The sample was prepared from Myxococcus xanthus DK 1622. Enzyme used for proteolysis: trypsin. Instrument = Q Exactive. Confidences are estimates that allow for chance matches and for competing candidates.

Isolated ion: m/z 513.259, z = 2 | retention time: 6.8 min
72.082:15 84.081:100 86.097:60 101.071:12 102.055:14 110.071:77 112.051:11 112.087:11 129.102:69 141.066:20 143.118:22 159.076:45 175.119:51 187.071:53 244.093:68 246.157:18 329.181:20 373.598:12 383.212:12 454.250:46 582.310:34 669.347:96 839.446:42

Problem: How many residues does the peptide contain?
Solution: Number of residues: 10.

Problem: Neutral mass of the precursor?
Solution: In daltons, 1024.503, from (m/z − 1.00728) × 2.

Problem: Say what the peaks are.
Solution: y1 +R 175.119, y2 +A 246.157, y3 +H 383.212, y4 +A 454.250, y5 +Q 582.310, y6 +S 669.347, y8 +GL 839.446, b2 +GE 187.071, b3 +G 244.093, a2 159.076, LSQ internal 329.181, imm. L/I 86.097, imm. Q 101.071, imm. E 102.055, imm. H 110.071, imm. R-NH3 112.087

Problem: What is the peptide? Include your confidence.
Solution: GEGLSQAHAR (99%)

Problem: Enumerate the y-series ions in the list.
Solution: y1, y2, y3, y4, y5, y6 and y8.

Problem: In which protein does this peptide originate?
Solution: GNAT family N-acetyltransferase (MXAN_0316, Q1DFH7), residues 220 to 229.